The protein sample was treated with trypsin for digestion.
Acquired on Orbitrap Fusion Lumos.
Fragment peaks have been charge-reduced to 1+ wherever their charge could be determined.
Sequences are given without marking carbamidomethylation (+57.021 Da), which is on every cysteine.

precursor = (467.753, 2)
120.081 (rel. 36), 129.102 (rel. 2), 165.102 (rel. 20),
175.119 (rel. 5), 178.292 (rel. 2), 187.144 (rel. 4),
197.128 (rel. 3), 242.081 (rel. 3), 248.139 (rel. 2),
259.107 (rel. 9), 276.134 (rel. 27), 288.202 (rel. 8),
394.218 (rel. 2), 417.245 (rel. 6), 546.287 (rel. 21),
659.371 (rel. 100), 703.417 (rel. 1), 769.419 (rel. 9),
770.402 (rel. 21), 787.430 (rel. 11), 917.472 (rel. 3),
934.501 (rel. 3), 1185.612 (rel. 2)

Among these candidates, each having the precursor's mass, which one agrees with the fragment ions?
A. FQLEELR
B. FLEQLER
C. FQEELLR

A, i.e. FQLEELR. Matched b and y fragment ions: 8 for A, 4 for B and 6 for C.

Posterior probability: 99%
What each peak is: immonium F at 120.081, y1 at 175.119, a2 at 248.139, b2-NH3 at 259.107, b2 at 276.134, y2 at 288.202, y6 2+ at 394.218, y3 at 417.245, y4 at 546.287, y5 at 659.371, y6-H2O at 769.419, y6-NH3 at 770.402, y6 at 787.430, prec at 934.501